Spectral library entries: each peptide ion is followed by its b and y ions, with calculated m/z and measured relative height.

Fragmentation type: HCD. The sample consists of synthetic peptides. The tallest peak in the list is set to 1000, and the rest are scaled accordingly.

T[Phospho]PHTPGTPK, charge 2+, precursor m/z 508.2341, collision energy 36
147.113 | 200 "y1"
244.166 | 1000 "y2"
345.213 | 60 "y3"
369.201 | 410 "y7++"
417.727 | 100 "y8++"
499.287 | 260 "y5"
600.335 | 390 "y6"
737.394 | 110 "y7"

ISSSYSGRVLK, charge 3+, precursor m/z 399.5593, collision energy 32
147.113 | 220 "y1"
201.123 | 130 "b2"
260.197 | 70 "y2"
330.214 | 40 "y6++"
359.265 | 10 "y3"
411.745 | 180 "y7++"
455.261 | 200 "y8++"
498.777 | 190 "y9++"
515.366 | 20 "y4"
542.293 | 170 "y10++"
572.388 | 280 "y5"
659.420 | 1000 "y6"
822.483 | 470 "y7"
909.515 | 400 "y8"
937.474 | 60 "b9"
996.547 | 30 "y9"

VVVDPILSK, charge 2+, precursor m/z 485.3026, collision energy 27
199.144 | 830 "b2"
234.145 | 30 "y2"
279.186 | 30 "y5++"
298.213 | 40 "b3"
347.229 | 60 "y3"
386.234 | 30 "y7++"
413.239 | 30 "b4"
435.768 | 30 "y8++"
557.366 | 420 "y5"
672.393 | 230 "y6"
771.461 | 1000 "y7"
870.529 | 100 "y8"

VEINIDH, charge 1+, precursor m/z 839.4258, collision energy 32
156.077 | 800 "y1"
229.118 | 690 "b2"
271.104 | 1000 "y2"
342.202 | 220 "b3"
384.188 | 190 "y3"
456.245 | 630 "b4"
498.231 | 290 "y4"
569.329 | 110 "b5"
611.315 | 240 "y5"